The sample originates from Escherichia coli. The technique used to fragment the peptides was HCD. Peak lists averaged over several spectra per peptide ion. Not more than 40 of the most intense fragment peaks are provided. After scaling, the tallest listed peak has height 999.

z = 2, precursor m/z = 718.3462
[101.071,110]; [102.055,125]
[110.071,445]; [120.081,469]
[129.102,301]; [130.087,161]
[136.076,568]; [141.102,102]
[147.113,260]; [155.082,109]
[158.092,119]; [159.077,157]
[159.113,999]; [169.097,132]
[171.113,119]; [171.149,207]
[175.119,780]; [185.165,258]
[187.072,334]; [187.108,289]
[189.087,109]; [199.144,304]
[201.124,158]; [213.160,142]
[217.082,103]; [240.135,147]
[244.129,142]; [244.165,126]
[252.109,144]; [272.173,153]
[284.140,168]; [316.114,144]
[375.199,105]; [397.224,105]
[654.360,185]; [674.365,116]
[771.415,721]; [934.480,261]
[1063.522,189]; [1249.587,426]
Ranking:
  SVGEEYPWLAER (near certain)
PTMs: none | Formula: C65H94N16O21 | Theoretical neutral mass: 1434.6779 Da | Intensity explained: 59% | Cleavages seen: 8 of 11 | Taxon: Escherichia coli
Assigned peaks:
ion	m/z
y1	175.119
y3	375.199
y5	674.365
y6	771.415
y7	934.480
y8	1063.522
y10	1249.587
b2	187.108
b3	244.129
y1-NH3	158.092
b2-H2O	169.097
a2	159.113
int GE-CO	159.077
int GE	187.072
int PW	284.140
int GEE	316.114
int PWL	397.224
imm(E)	102.055
imm(Y)	136.076